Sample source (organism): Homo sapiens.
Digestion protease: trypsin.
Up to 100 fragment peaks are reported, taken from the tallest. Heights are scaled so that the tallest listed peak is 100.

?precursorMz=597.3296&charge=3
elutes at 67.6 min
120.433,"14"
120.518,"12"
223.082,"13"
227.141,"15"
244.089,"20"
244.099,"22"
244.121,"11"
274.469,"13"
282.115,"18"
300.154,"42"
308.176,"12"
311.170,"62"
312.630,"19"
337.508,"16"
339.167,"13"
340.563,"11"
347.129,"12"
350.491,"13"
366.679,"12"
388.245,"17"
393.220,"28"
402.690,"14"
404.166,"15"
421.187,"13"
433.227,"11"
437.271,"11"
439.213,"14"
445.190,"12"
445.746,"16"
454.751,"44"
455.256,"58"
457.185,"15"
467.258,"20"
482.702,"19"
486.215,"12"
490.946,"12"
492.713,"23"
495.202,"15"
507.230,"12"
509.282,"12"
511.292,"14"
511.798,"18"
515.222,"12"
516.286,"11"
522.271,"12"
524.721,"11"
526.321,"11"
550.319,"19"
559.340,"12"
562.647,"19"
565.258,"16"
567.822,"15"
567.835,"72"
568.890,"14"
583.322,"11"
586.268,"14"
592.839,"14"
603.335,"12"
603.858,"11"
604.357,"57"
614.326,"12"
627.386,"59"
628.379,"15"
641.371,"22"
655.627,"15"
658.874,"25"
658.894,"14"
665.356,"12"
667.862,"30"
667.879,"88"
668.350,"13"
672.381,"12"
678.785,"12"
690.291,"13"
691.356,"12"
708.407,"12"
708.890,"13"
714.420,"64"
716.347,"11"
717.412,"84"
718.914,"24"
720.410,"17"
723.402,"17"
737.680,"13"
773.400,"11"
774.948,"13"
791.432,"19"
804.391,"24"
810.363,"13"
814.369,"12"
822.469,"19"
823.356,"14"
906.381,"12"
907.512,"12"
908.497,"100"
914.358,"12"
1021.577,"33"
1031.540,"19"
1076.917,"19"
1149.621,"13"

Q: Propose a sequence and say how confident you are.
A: ENIVEAIIH(cam)SPELIR [90%]

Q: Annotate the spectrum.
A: 244.089 (b(2)), 300.154 (int. VEA), 339.167 (b(3)-H2O), 439.213 (b(4)-NH3), 445.746 (y(7)-H2O^2+), 454.751 (y(7)^2+), 511.292 (y(8)^2+), 511.798 (y(8)^2+ isotope), 567.835 (y(9)^2+), 627.386 (y(5)), 658.874 (y(11)-H2O^2+), 667.879 (y(11)^2+), 708.407 (y(12)-H2O^2+), 708.890 (y(12)-NH3^2+), 714.420 (y(6)), 717.412 (y(12)^2+), 822.469 (y(14)-NH3^2+), 908.497 (y(7)), 1021.577 (y(8))

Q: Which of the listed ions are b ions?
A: b2.

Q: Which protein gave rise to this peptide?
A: Importin-7 (IPO7, O95373), residues 93 to 107.

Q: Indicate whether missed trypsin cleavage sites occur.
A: No site was missed.

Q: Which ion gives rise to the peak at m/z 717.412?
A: That's y(12)^2+ at m/z 717.412, in other words the last 12 residues (VEAIIHSPELIR), charge 2+.